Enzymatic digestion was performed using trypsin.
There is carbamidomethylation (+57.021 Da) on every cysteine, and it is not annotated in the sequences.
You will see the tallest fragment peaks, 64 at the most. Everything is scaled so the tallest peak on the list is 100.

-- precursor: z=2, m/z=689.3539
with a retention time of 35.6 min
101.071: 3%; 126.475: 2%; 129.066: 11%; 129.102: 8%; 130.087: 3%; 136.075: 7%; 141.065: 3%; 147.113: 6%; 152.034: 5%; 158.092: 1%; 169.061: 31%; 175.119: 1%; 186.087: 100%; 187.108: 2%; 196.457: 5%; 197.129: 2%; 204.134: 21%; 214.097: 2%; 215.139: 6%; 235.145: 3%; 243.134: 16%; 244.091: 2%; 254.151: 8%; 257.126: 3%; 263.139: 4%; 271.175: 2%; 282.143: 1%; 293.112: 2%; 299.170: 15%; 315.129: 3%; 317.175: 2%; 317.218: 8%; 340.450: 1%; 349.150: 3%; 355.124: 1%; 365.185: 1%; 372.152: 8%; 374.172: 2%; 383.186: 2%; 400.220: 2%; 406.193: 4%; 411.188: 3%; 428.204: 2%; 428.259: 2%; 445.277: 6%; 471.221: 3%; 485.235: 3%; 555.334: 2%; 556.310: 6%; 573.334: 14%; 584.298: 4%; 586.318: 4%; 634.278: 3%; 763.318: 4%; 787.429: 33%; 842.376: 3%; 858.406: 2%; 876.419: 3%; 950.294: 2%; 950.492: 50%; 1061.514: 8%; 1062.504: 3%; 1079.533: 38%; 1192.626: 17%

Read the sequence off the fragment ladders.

Charge 2+ and m/z 689.3539 put the neutral mass of the precursor at 1376.693 Da.

y ladder (C-terminus first), start = water + proton (19.018):
y1 147.113: +128.095 = K
y2 204.134: +57.021 = G
y3 317.218: +113.084 = L/I
y4 445.277: +128.059 = Q
y5 573.334: +128.057 = Q
y7 787.429: +214.095 = maybe D + V; order not shown
y8 950.492: +163.063 = Y
y9 1079.533: +129.041 = E
y10 1192.626: +113.093 = L/I
Delta mass, final y ion to intact peptide (MH+): 185.07 = maybe A + N, or G + Q; order not shown

b series (read from the N-terminus; start 1.007, a proton):
b2 186.087: +185.080 = maybe A + N, or G + Q; order not shown
b3 299.170: +113.083 = L/I

That gives [gap 185.080]LEY[gap 214.095]QQLGK; these steps do not settle the rest. Leu and Ile weigh the same, so both are written L.

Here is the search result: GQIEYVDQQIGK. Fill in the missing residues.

GQ accounts for the 185.080 gap (calc. 185.080).
VD accounts for the 214.095 gap (calc. 214.095).
Its calculated mass is 1376.694 Da, and the precursor gives 1376.693.

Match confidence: 99%
Ion assignments: 101.071 = immonium Q, 129.102 = y1-H2O+, 130.087 = y1-NH3+, 136.075 = immonium Y, 147.113 = y1+, 158.092 = a2+, 169.061 = b2-NH3+, 186.087 = b2+, 187.108 = y2-NH3+, 204.134 = y2+, 215.139 = internal-IE-CO, 235.145 = internal-YV-CO, 243.134 = internal-IE, 244.091 = internal-DQ, 257.126 = internal-QQ, 263.139 = internal-YV, 271.175 = a3+, 282.143 = b3-NH3+, 293.112 = internal-EY, 299.170 = b3+, 317.218 = y3+, 372.152 = internal-DQQ, 411.188 = b4-NH3+, 445.277 = y4+, 471.221 = internal-VDQQ, 485.235 = internal-DQQI, 556.310 = y5-NH3+, 573.334 = y5+, 787.429 = y7+, 950.492 = y8+, 1062.504 = y9-NH3+, 1079.533 = y9+, 1192.626 = y10+